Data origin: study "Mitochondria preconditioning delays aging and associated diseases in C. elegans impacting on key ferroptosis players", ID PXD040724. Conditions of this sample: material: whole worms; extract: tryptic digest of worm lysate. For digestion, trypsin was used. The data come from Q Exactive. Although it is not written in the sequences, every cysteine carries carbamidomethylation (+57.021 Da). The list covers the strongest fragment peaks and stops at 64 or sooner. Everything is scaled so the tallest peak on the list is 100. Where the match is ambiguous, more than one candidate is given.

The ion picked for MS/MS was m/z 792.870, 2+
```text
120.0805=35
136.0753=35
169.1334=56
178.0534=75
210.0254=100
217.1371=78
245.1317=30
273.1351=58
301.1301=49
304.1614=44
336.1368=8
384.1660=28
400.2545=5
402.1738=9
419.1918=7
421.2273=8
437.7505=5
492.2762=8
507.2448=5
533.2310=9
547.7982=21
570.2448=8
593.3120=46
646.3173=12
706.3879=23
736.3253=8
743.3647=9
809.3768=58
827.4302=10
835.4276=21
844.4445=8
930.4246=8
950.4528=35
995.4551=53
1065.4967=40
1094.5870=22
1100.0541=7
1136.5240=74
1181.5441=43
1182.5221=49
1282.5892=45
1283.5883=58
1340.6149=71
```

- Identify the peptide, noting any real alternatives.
  IMGFADDEISSIMR
Reliability: 0.99
Other possibilities: n/a

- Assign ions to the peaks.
  a2+ 217.14
y10+ 1136.52
y12+ 1340.61
y11+ 1283.59
y5+ 593.31
y9+ 1065.50
y8+ 950.45
imm F 120.08
b2+ 245.13
y6+ 706.39
y7+ 835.43
y13++ 736.33
internal-MGF 336.14
internal-SSIM 419.19

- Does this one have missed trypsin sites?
  No missed cleavages.